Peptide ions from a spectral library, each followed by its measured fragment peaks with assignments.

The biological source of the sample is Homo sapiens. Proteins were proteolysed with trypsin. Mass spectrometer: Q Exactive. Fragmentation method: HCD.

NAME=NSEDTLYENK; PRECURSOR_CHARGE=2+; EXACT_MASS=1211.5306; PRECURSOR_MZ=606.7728
          MZ          int   Annotation
======================================
    553.2645       100.00           y4
   1011.4601        99.12           y8
    174.0879        93.31           a2
    882.4223        84.77           y7
    261.1563        81.84           y2
    202.0826        77.39           b2
    767.3907        69.58           y6
    390.1989        43.12           y3
    666.3341        37.82           y5
    313.1168        36.06       b3-H2O
    129.1023        33.52       y1-H2O
    372.1884        30.42       y3-H2O
   1108.4657        29.76
   1098.4878        29.10           y9
    157.0606        27.17
    864.4138        25.59       y7-H2O
    278.1127        24.55
    716.3646        24.39
    994.4458        23.80       y8-NH3
    993.4520        23.52       y8-H2O
    148.8746        23.11
    250.1186        22.71
    226.1201        21.94
    331.1234        20.78           b3
    189.0874        20.64
    293.1138        20.13  YE internal
    320.0811        19.95
    116.9030        19.48
    216.8162        19.19
    115.1795        19.03
    473.4961        18.91
    136.5114        18.51
    846.3145        18.36
   1047.1335        18.23
    959.2325        16.33
    498.2896        15.50
$$$$
Assignment confidence: almost certain

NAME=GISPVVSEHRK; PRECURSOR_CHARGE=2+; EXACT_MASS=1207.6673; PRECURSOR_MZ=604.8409
          MZ          int   Annotation
======================================
    476.2729       100.00         y8++
    519.7885        92.97         y9++
    656.3477        63.61           y5
    143.1176        60.32           a2
    951.5374        54.30           y8
    755.4185        52.28           y6
    171.1121        35.88           b2
   1038.5685        28.07           y9
    284.1608        21.91 SPV internal
    440.2722        21.45           y3
    258.1442        20.25           b3
    169.1331        19.73 PV-CO internal
    854.4871        19.37           y7
    197.1284        15.25  PV internal
    756.4108        11.96
    616.8165        11.00
    455.7470        10.09
    595.8473         9.67
    185.0912         9.65  SP internal
    849.3141         9.25
    164.0051         8.92
    296.1982         8.62 PVV internal
    892.7446         8.60
    198.1733         8.28
    167.5913         8.16
    320.8500         7.51
$$$$
Assignment confidence: almost certain